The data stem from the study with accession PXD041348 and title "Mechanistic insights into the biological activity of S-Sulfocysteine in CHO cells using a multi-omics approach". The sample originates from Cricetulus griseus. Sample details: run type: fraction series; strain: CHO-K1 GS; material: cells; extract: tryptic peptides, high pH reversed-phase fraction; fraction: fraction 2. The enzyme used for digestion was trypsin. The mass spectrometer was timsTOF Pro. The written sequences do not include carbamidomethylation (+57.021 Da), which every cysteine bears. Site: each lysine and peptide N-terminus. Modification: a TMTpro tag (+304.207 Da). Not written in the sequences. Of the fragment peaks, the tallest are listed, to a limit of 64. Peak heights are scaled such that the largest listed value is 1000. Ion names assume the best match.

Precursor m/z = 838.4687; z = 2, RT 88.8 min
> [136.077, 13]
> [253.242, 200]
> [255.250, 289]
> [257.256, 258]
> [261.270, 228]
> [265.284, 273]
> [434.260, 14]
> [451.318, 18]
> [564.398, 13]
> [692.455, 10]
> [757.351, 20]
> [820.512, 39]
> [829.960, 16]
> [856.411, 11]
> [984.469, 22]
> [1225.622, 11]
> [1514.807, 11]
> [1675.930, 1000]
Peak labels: 451.32 (y1 +K), 564.40 (y2 +L), 692.46 (y3 +Q), 820.51 (y4 +Q), 757.35 (b3 +EYC), 856.41 (b4 +V), 984.47 (b5 +Q), 1225.62 (b7 +QL), 829.96 (prec-NH3²⁺), 136.08 (immonium Y)
Putative peptide: EYCVQQLK
ID confidence: 0.90
PTMs: only the fixed ones
Molecular formula: C62[13C]14H124N14[15N]4O21S
Calculated mass: 1674.9260 Da
Backbone bonds with an ion: 5 of 7
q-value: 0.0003
Termini: one end was not made by the enzyme
Order not shown by the fragments: E1-C3